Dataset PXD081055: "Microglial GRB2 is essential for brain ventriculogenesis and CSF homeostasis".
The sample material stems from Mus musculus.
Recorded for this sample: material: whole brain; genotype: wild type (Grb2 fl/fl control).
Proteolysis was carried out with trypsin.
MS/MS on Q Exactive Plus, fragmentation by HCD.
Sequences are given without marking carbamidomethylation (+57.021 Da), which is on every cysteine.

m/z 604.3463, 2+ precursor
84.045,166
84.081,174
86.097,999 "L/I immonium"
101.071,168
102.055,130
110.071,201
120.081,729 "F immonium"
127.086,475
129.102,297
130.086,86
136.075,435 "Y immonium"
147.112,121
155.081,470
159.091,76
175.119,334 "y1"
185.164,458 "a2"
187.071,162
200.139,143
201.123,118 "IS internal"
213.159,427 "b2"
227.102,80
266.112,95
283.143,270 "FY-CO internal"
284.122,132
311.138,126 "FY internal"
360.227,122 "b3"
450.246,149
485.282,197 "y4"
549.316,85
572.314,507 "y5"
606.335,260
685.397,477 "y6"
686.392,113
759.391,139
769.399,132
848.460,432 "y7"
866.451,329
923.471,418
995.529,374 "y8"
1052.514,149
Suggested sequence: VLFYISPVNR
Reliability: confident
Other candidates: none in contention
PTMs: none; Precursor error: +1.6 ppm; From protein: Late secretory pathway protein AVL9 homolog (Avl9, Q80U56); Position in protein: 204-213